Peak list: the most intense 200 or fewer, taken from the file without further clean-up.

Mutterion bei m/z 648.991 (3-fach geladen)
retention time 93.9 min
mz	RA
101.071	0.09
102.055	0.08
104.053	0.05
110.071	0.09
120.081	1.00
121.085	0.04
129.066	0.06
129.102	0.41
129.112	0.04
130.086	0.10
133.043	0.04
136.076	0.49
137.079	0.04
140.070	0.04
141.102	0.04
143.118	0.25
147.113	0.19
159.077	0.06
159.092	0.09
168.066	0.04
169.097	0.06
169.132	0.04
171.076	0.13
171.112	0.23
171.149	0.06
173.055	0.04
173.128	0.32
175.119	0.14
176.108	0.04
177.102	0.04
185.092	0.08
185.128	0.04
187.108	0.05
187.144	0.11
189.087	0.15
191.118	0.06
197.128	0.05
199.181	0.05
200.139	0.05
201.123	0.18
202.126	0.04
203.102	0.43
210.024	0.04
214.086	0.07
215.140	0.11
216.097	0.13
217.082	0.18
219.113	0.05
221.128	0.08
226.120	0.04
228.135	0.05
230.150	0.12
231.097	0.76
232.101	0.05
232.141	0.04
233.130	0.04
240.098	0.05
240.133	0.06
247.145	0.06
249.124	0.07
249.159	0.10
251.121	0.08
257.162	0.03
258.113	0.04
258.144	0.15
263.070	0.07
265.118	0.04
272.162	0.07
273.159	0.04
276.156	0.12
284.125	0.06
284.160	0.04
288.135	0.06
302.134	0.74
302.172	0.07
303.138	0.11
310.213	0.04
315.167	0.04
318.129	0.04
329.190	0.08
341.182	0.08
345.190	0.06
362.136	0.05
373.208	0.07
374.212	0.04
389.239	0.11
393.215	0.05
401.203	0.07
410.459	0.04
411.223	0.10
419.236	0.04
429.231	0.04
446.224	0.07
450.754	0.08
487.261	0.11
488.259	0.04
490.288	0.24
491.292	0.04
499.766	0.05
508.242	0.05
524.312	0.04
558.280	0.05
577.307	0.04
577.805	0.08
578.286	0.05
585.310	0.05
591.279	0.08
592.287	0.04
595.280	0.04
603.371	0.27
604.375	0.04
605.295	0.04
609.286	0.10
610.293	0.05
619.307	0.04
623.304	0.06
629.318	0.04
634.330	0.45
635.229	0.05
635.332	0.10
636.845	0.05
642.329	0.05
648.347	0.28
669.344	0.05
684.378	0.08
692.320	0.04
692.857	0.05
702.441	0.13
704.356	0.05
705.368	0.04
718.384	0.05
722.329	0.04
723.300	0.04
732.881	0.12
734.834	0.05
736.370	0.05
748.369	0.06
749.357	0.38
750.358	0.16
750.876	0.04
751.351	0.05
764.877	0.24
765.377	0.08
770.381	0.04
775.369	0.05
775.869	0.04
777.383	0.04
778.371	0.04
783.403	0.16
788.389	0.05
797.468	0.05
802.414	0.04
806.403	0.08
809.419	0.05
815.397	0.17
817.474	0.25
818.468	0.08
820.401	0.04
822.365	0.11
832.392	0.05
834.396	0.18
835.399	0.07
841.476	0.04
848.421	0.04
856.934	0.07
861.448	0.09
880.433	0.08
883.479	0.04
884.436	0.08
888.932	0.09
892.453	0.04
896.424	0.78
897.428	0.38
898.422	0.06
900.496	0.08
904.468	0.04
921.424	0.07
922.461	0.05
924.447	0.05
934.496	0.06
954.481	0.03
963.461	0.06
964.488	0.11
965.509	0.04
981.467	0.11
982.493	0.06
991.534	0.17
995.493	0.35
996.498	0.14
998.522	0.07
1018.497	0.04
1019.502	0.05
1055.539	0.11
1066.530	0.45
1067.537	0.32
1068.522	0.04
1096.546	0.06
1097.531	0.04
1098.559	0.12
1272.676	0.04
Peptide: TDTKYPAGFM[Oxidation]DVITIEK
Assignment confidence: 99%
Modified residues: oxidation on M10; Neutral mass: 1943.951 Da
Fragment annotation:
102.055 → imm. E
104.053 → imm. M
120.081 → imm. F
121.085 → imm. F isotope
129.102 → y1-H2O
130.086 → y1-NH3
136.076 → imm. Y
137.079 → imm. Y isotope
147.113 → y1
189.087 → a2
217.082 → b2
226.120 → internal-PAG
258.144 → y2-H2O
276.156 → y2
318.129 → b3
362.136 → internal-M[Oxidation]DV
389.239 → y3
393.215 → internal-TKY
429.231 → internal-DVIT
446.224 → b4
490.288 → y4
491.292 → y4 isotope
508.242 → internal-DTKY
591.279 → b5-H2O
592.287 → b5-H2O isotope
603.371 → y5
604.375 → y5 isotope
609.286 → b5
610.293 → b5 isotope
702.441 → y6
777.383 → b7
806.403 → a8
817.474 → y7
834.396 → b8
835.399 → b8 isotope
900.496 → y8-CH4SO
922.461 → y16++
963.461 → b9-H2O
981.467 → b9
1272.676 → y12-CH4SO

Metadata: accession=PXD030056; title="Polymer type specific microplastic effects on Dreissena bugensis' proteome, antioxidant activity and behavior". The specimen is from Dreissena rostriformis bugensis. Recorded for this sample: material: digestive gland. Proteolytic enzyme: trypsin. Recorded on Q Exactive HF-X.